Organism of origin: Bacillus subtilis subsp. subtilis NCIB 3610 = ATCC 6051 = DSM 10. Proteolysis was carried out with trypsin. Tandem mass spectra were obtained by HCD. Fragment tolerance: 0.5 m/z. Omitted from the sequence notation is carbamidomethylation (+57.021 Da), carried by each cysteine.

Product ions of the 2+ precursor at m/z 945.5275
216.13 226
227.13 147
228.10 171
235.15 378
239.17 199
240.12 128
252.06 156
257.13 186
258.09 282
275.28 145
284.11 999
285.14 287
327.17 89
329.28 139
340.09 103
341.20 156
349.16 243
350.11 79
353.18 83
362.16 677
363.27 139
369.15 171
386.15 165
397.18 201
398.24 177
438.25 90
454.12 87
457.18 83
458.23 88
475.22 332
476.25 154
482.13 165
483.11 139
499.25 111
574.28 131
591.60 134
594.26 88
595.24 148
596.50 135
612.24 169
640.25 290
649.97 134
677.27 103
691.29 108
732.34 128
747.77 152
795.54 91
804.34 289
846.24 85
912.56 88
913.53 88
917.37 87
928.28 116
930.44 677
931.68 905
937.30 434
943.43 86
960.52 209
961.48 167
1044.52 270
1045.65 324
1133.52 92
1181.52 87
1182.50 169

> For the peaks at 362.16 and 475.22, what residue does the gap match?
Measured gap 113.06 versus residue mass 113.08: a match to leucine or isoleucine (L/I).

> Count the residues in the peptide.
18 residues in total.

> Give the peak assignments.
362.16 = y3 +SQK, 475.22 = y4 +L, 574.28 = y5 +V, 732.34 = y7 +GT, 930.44 = y9 +PT, 1044.52 = y10 +N, 1181.52 = y11 +H, 284.11 = b3 +GLI, 397.18 = b4 +L, 612.24 = b6 +NT, 960.52 = b9 +PHN, 257.13 = y2-H2O, 258.09 = y2-NH3, 458.23 = y4-NH3, 594.26 = b6-H2O, 595.24 = b6-NH3, 691.29 = b7-H2O, 943.43 = b9-NH3, 369.15 = a4, 937.30 = p-NH3 2+, 363.27 = y3 isotope

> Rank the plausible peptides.
* GLILNTPHNPTGTVLSQK (very high)

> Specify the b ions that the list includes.
b3, b4, b6 and b9.